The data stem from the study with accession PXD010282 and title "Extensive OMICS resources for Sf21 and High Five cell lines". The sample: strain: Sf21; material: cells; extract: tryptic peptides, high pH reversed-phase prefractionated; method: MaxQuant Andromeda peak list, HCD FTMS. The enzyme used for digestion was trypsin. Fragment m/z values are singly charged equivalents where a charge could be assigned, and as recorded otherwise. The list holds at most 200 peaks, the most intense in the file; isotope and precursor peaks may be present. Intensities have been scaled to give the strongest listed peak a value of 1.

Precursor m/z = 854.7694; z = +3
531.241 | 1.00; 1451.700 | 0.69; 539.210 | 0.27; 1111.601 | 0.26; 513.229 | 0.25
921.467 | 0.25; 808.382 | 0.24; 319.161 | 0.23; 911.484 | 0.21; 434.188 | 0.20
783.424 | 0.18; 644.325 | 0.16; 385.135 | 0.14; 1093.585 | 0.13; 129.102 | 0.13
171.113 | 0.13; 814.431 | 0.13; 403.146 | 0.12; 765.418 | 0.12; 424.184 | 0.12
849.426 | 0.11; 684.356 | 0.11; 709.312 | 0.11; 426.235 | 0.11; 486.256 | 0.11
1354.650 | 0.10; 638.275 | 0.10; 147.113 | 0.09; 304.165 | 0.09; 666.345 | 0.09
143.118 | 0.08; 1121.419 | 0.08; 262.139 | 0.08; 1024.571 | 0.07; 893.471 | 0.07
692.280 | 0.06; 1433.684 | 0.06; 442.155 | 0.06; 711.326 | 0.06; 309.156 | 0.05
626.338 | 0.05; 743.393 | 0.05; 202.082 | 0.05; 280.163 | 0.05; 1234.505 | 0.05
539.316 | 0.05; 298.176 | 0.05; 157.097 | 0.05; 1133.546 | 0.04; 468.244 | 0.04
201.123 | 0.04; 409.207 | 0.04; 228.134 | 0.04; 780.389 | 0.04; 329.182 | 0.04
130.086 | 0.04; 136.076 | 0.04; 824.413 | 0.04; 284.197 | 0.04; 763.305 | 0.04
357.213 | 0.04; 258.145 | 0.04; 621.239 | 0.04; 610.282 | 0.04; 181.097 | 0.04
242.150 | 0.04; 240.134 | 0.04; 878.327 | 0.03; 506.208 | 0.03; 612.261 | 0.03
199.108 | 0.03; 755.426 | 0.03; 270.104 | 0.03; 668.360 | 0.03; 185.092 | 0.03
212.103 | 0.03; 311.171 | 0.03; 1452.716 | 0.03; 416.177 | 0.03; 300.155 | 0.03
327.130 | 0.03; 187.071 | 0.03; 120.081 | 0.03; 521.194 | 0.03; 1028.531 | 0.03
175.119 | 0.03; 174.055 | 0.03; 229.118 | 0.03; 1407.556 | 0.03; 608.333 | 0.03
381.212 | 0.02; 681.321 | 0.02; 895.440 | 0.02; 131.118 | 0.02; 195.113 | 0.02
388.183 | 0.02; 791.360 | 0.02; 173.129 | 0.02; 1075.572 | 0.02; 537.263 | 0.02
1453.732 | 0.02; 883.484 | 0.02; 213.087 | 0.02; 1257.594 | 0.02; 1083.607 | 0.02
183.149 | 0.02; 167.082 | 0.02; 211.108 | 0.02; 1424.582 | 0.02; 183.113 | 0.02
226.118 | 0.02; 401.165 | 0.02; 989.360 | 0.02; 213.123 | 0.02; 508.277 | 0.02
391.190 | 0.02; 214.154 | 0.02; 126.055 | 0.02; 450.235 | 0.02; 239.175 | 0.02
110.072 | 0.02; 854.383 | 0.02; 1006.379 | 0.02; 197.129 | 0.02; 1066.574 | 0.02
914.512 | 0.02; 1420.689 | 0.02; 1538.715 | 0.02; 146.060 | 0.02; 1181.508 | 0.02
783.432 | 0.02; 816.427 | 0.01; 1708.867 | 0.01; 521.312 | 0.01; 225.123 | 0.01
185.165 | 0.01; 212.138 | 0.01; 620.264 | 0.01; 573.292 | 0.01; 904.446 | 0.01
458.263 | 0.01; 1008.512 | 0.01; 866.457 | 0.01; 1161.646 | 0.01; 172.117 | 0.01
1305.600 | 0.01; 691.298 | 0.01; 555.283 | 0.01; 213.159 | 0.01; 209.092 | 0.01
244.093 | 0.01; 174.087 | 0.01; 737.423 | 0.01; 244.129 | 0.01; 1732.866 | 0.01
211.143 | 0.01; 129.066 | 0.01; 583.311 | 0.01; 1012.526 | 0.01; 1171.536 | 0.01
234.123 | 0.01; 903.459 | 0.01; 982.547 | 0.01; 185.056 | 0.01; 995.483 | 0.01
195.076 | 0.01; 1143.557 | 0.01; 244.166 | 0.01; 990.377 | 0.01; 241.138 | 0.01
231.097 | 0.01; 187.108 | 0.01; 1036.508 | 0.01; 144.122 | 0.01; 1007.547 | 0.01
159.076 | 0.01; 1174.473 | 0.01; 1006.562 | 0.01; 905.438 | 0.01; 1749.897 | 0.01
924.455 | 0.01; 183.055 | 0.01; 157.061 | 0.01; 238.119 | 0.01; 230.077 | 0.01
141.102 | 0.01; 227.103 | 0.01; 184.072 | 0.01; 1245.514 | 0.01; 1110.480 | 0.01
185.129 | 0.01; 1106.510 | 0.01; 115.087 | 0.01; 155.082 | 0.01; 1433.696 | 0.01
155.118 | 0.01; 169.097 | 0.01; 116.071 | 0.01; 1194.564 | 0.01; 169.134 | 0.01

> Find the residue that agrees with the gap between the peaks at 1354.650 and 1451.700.
The difference is 97.050, which corresponds to proline (P), residue mass 97.053.

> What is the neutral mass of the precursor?
It is 2561.286 Da, since (m/z − 1.00728) × 3 gives that value.

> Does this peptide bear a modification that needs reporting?
Yes, as follows: deamidation on N21.

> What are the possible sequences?
1. KEVEPTVQLSPPNDDVAVIPN[Deamidated]GDK 0.99

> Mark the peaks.
129.102 y1-H2O
130.086 y1-NH3
143.118 internal VA-CO
144.122 internal VA-CO 13C
147.113 y1
157.097 internal SP-CO
167.082 internal SP-H2O
171.113 internal VA
172.117 internal VA 13C
173.129 internal TV-CO
181.097 internal PT-H2O
183.113 internal TV-H2O
183.149 internal IP-CO
185.092 internal SP
185.165 internal VI-CO
195.113 internal PP
199.108 internal PT
201.123 internal TV
202.082 internal ND-CO
209.092 internal EP-H2O
211.108 internal EV-H2O
211.143 internal IP
212.103 internal PN
213.087 internal PN[Deamidated]
213.159 internal VI
214.154 internal QL-CO
227.103 internal EP
228.134 internal VQ
229.118 internal EV
230.077 internal ND
240.134 b2-H2O
241.138 b2-H2O 13C
242.150 internal QL
244.129 y2-H2O
258.145 b2
262.139 y2
280.163 internal PTV-H2O
284.197 internal AVI
298.176 internal PTV
309.156 internal PPN
311.171 internal TVQ-H2O
319.161 y3
327.130 internal PND
329.182 internal TVQ
357.213 b3
385.135 internal PN[Deamidated]GD
401.165 internal DDVA
416.177 y4-H2O
424.184 internal PPND
426.235 internal PTVQ
434.188 y4
442.155 internal PNDD
458.263 a4
468.244 b4-H2O
486.256 b4
513.229 y5-H2O
531.241 y5
539.210 internal PPNDD
539.316 internal PTVQL
583.311 b5
612.261 internal PNDDVA
638.275 internal PPNDDV
644.325 y6
666.345 b6-H2O
684.356 b6
743.393 y7
755.426 a7
765.418 b7-H2O
783.424 b7
814.431 y8
883.484 a8
893.471 b8-H2O
911.484 b8
1006.562 b9-H2O
1007.547 b9-NH3
1024.571 b9
1028.531 y10
1083.607 a10
1093.585 b10-H2O
1111.601 b10
1143.557 y11
1257.594 y12
1354.650 y13
1433.684 y14-H2O
1451.700 y14